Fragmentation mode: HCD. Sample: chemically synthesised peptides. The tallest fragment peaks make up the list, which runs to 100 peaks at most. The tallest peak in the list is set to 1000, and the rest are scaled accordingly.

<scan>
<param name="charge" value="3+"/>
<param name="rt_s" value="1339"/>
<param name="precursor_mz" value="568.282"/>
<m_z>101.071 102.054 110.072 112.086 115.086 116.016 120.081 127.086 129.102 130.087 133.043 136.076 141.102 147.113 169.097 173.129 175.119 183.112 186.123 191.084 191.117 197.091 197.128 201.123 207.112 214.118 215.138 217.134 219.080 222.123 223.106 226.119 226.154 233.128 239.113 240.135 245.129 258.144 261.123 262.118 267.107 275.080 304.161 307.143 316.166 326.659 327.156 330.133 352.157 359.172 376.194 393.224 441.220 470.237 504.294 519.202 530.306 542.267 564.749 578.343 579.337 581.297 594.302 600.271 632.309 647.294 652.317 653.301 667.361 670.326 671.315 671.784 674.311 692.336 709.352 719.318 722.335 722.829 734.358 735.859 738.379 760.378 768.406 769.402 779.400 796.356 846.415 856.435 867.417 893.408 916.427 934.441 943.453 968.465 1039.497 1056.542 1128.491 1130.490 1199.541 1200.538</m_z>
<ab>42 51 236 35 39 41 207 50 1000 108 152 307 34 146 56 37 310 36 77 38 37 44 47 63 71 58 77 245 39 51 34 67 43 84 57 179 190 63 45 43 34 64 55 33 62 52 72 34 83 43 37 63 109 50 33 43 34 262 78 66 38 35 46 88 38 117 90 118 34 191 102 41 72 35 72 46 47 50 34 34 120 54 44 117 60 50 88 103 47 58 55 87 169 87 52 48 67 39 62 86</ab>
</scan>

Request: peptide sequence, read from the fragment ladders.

The neutral mass of the precursor (m/z 568.282, 3+) is 1701.824 Da.

Stepping through the y ions from the C-terminus, beginning from water plus a proton (19.018):
y1 175.119: +156.101 = R
y2 304.161: +129.042 = E
y3 441.220: +137.059 = H
y4 542.267: +101.047 = T
y5 670.326: +128.059 = Q
y6 769.402: +99.076 = V
y7 856.435: +87.033 = S
y8 943.453: +87.018 = S
y9 1056.542: +113.089 = L/I
From the last y ion to the intact peptide (MH+): 646.29 = an open gap

b series read N-terminus first; origin at a proton (1.007):
b2 226.154: +225.147 = possibly K + P (order not shown)
b 647.294: +421.140 = an open gap
b 760.378: +113.084 = L/I
b 934.441: +174.063 = perhaps S + S

Putting the steps together: <gap 225.147><gap 421.140>LSSVQTHER. This is not a full sequence. Leu and Ile weigh the same, so both are written L.

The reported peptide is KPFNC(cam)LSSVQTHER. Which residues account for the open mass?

225.147 = KP (calculated 225.148)
421.140 = FNC(cam) (calculated 421.142)
Total: 1701.826 Da calculated, 1701.824 Da from the precursor.

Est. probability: 0.99
Identified fragments:
ion	m/z
immonium Q	101.071
immonium E	102.054
immonium H	110.072
immonium R-NH3	112.086
immonium F	120.081
immonium C(cam)	133.043
y1	175.119
b2	226.154
y2	304.161
y5-H2O++	326.659
y5-NH3++	327.156
internal PFN	359.172
y6-H2O++	376.194
y3	441.220
b4-NH3	470.237
internal PFNC(cam)	519.202
y4	542.267
b10++	581.297
y10-NH3++	600.271
b5	647.294
y5-H2O	652.317
y5-NH3	653.301
y5	670.326
internal PFNC(cam)LS	719.318
b6	760.378
y6	769.402
y7	856.435
b8-H2O	916.427
b8	934.441
y8	943.453
y9-NH3	1039.497
y9	1056.542
y10-NH3	1199.541
y10-NH3 13C	1200.538